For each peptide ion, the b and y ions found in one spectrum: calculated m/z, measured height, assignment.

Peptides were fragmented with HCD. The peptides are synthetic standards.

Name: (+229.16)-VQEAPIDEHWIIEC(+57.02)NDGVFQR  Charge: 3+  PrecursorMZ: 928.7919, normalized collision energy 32
175.119, 8% [y1]
303.178, 3% [y2]
329.239, 7% [b1]
450.246, 6% [y3]
457.297, 5% [b2]
549.314, 2% [y4]
586.340, 12% [b3]
606.336, 39% [y5]
624.825, 100% [b9++]
657.377, 37% [b4]
717.864, 60% [b10++]
721.363, 4% [y6]
754.430, 2% [b5]
774.406, 34% [b11++]
830.948, 13% [b12++]
835.406, 8% [y7]
837.396, 7% [y13++]
867.514, 10% [b6]
895.470, 8% [b13++]
901.918, 3% [y14++]
975.485, 2% [b14++]
982.541, 40% [b7]
995.436, 22% [y8]
1064.500, 2% [y17++]
1090.020, 6% [b16++]
1100.018, 2% [y18++]
1111.583, 64% [b8]
1118.531, 4% [b17++]
1124.479, 38% [y9]
1168.065, 3% [b18++]
1237.563, 58% [y10]
1241.599, 1% [b19++]
1248.642, 10% [b9]
1305.628, 2% [b20++]
1350.647, 45% [y11]
1536.726, 24% [y12]
1673.785, 1% [y13]

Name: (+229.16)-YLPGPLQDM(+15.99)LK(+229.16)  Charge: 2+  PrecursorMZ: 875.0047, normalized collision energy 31
376.276, 10% [y1]
393.234, 46% [b1]
489.360, 4% [y2]
506.318, 100% [b2]
545.312, 1% [y7++]
603.370, 3% [b3]
622.350, 30% [y9++]
636.395, 13% [y3]
660.392, 7% [b4]
678.892, 13% [y10++]
751.422, 4% [y4]
870.529, 3% [b6]
879.481, 3% [y5]
998.587, 3% [b7]
1089.618, 6% [y7]
1113.614, 13% [b8]
1146.639, 6% [y8]
1243.692, 52% [y9]
1356.776, 7% [y10]

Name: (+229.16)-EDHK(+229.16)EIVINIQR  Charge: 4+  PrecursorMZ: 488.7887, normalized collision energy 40
175.119, 29% [y1]
303.178, 13% [y2]
306.153, 80% [b3++]
323.524, 61% [b4+++]
359.213, 10% [b1]
366.538, 100% [b5+++]
404.233, 12% [b6+++]
416.262, 15% [y3]
437.255, 1% [b7+++]
474.240, 76% [b2]
484.782, 33% [b4++]
530.305, 53% [y4]
549.303, 88% [b5++]
605.845, 24% [b6++]
611.299, 5% [b3]
643.389, 48% [y5]
655.379, 10% [b7++]
671.424, 2% [y9++]
711.922, 1% [b8++]
742.457, 24% [y6]
768.943, 1% [b9++]
855.541, 6% [y7]
984.584, 4% [y8]

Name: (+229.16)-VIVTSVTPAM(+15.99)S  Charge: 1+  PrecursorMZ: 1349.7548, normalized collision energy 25
329.239, 4% [b1]
421.175, 12% [y4]
442.323, 8% [b2]
522.223, 6% [y5]
541.391, 14% [b3]
642.439, 14% [b4]
729.471, 14% [b5]
809.371, 2% [y8]
828.539, 34% [b6]
908.439, 1% [y9]
929.587, 100% [b7]
1021.523, 1% [y10]
1097.677, 6% [b9]
1244.712, 7% [b10]

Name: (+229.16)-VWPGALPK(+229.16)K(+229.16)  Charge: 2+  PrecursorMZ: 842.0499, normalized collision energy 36
329.239, 100% [b1]
376.276, 13% [y1]
472.339, 4% [y4++]
507.857, 1% [y5++]
515.318, 64% [b2]
536.368, 3% [y6++]
584.895, 35% [y7++]
612.371, 2% [b3]
654.416, 3% [b8++]
677.934, 31% [y8++]
733.534, 3% [y2]
740.429, 17% [b5]
830.586, 86% [y3]
853.513, 16% [b6]
943.670, 15% [y4]
1014.708, 9% [y5]
1071.729, 14% [y6]
1168.782, 98% [y7]
1307.824, 2% [b8]
1354.861, 27% [y8]

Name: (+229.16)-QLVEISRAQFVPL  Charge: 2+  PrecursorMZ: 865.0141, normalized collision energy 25
229.155, 39% [y2]
328.223, 4% [y3]
358.229, 10% [b1]
471.313, 6% [b2]
528.324, 2% [b7++]
570.381, 6% [b3]
627.872, 4% [b9++]
699.424, 6% [b4]
701.406, 18% [b10++]
750.940, 100% [b11++]
799.467, 5% [b12++]
812.508, 4% [b5]
917.520, 3% [y8]
1030.604, 3% [y9]
1159.647, 4% [y10]
1258.715, 3% [y11]
1371.799, 4% [y12]
1500.874, 13% [b11]